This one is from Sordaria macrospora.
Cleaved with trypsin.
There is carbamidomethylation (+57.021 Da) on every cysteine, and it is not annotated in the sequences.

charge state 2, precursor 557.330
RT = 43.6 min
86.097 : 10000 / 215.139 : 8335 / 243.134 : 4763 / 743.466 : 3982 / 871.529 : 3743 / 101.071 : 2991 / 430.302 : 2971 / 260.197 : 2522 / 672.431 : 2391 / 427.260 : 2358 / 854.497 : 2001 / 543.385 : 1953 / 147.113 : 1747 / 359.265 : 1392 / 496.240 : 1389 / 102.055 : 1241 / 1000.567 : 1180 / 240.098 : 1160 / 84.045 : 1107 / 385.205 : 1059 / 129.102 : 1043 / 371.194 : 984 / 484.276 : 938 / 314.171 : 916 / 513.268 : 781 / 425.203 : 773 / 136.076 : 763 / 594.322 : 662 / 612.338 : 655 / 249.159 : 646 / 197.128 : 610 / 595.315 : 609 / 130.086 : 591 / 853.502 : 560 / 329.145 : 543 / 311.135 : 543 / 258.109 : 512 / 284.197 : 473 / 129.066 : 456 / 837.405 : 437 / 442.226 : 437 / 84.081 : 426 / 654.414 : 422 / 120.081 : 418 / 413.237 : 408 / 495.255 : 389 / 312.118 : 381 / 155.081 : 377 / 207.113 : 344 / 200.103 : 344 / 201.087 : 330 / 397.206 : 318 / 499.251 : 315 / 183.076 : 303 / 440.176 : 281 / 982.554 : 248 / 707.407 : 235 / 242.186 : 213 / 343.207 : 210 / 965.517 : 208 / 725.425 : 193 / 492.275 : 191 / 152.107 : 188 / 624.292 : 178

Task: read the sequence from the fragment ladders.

The precursor, m/z 557.330 with charge state 2+, has neutral mass 1112.645 Da.

The y series is read from the C-terminus and starts from water plus a proton (19.018):
y1 147.113: +128.095 = K
y2 260.197: +113.084 = L/I
y3 359.265: +99.068 = V
y4 430.302: +71.037 = A
y5 543.385: +113.083 = L/I
y6 672.431: +129.046 = E
y7 743.466: +71.035 = A
y8 871.529: +128.063 = Q
y9 1000.567: +129.038 = E
Spacing between the final y ion and MH+: 113.09 = L/I

With a proton (1.007) as the starting point, the b ladder from the N-terminus reads:
b2 243.134: +242.127 = tentatively E + L/I, or K + N, order unknown
b3 371.194: +128.060 = Q
b4 442.226: +71.032 = A

Match = LEQAEIAVLK, mass (calc.) = 1112.644 Da. Telling L from I takes more than these masses.

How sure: 0.99
Peak labels: imm. L/I 86.097, a_2 215.139, b_2 243.134, y_7 743.466, y_8 871.529, imm. Q 101.071, y_4 430.302, y_2 260.197, y_6 672.431, y_8-H2O++ 427.260, y_8-NH3 854.497, y_5 543.385, y_1 147.113, y_3 359.265, imm. E 102.055, y_9 1000.567, int(EQ-H2O) 240.098, imm. E-H2O 84.045, int(AEIA) 385.205, y_1-H2O 129.102, b_3 371.194, int(AEI) 314.171, b_4-NH3 425.203, y_1-NH3 130.086, int(EQA) 329.145, int(EQA-H2O) 311.135, int(EQ) 258.109, int(IAV) 284.197, b_4 442.226, imm. K-NH3 84.081, y_6-H2O 654.414, int(EIAV) 413.237, int(QA) 200.103, int(AE) 201.087, int(AE-H2O) 183.076, y_9-H2O 982.554, y_2-H2O 242.186, y_9-NH3++ 492.275